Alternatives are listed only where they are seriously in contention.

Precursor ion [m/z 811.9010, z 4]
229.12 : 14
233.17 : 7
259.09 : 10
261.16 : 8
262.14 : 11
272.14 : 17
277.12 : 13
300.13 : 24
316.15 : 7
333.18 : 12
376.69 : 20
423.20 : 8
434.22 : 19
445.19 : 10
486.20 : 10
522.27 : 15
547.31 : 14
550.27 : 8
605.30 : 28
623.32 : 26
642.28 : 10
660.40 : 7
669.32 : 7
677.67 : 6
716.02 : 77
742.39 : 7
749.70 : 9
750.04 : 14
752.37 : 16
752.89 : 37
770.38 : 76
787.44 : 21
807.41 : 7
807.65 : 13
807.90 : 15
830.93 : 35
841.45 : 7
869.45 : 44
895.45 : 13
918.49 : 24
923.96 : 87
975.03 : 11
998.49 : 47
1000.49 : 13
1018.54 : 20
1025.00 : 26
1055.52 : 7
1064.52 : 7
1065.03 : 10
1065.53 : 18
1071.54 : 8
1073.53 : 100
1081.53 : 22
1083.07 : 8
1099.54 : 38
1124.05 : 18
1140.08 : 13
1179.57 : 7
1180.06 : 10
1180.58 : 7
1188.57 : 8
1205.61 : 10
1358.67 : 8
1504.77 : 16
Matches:
1. HGLDVTFVETPW(ox)GEGVPADRFEEILTADK (90%)
PTMs: oxidation on W12
Chemical formula: C146H218N36O48
Monoisotopic mass: 3243.5724 Da
From protein: L-aspartate--glyoxylate aminotransferase (bhcA, A1B8Z3)
Residues: 101-129
Neutral mass: 3243.575 Da
Identified fragments:
y2 262.14
y3 333.18
y4 434.22
y5 547.31
y6 660.40
y8 918.49
y13 1504.77
y13^2 752.89
y15^2 830.93
y16^2 895.45
y17^2 923.96
y18^2 1025.00
y19^2 1073.53
y19^3 716.02
y20^2 1124.05
y20^3 749.70
y21^2 1188.57
b4 423.20
b5 522.27
b6 623.32
b7 770.38
b8 869.45
b9 998.49
b10 1099.54
b10^2 550.27
y3-NH3 316.15
y19-H2O^2 1064.52
y21-H2O^2 1179.57
y21-NH3^2 1180.06
b6-H2O 605.30
b7-H2O 752.37
b7-H2O^2 376.69
b10-H2O 1081.53
a7 742.39
a8 841.45
a10 1071.54
parent-NH3^4 807.65
int. LD 229.12
int. EE 259.09
int. PW(ox)-CO 272.14
int. FE 277.12
int. PW(ox) 300.13
int. PW(ox)GE 486.20
int. PW(ox)GEGV 642.28
y20^3 isotope 750.04
parent-NH3^4 isotope 807.90
y19-H2O^2 isotope 1065.03
y19-H2O^2 2nd isotope 1065.53

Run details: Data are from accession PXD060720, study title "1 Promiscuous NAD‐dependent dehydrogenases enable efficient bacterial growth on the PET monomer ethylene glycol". This sample is of Paracoccus denitrificans SD1 origin. Proteolytic enzyme: trypsin. Data were collected with HCD fragmentation on Orbitrap Exploris 480.